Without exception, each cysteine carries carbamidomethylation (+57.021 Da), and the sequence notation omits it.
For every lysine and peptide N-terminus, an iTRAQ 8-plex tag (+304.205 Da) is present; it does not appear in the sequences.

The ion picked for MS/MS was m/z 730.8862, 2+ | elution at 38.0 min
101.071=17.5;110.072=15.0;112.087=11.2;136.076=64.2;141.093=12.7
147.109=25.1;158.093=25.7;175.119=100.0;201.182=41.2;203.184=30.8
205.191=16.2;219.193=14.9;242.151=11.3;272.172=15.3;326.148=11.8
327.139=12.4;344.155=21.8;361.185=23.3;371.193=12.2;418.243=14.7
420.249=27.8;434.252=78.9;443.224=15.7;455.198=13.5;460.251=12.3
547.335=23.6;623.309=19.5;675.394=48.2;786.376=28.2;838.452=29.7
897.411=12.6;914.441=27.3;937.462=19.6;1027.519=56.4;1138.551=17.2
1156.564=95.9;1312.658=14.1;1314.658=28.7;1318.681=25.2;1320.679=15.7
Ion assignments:
- y1 +R, 175.119
- y3 +GE, 361.185
- y4 +V, 460.251
- y5 +Y, 623.309
- y6 +Y, 786.376
- y7 +Q, 914.441
- y8 +L, 1027.519
- b1 +E, 434.252
- b2 +L, 547.335
- b3 +Q, 675.394
- b4 +Y, 838.452
- y1-NH3, 158.093
- y3-NH3, 344.155
- y4-NH3, 443.224
- y7-NH3, 897.411
- int LQ, 242.151
- imm(Q), 101.071
- imm(R-NH3), 112.087
- imm(Y), 136.076
Hits:
- ELQYYVGER (confident, 99%)
PTMs: only the fixed ones | Formula: C59[13C]7H101N16[15N]O20 | Monoisotopic mass: 1459.7614 Da | Explained intensity: 57% | Backbone bonds with an ion: 7 of 8 | Precursor neutral mass: 1459.758 Da | Order not fixed by the main ion series: G7-E8

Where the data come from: The sample was sourced from Capra hircus. Experimental condition: strain: Anhui white goat; material: ovary; itraq mix: prepubertal and pubertal ovaries. Proteolytic enzyme: trypsin. The instrument was Q Exactive HF.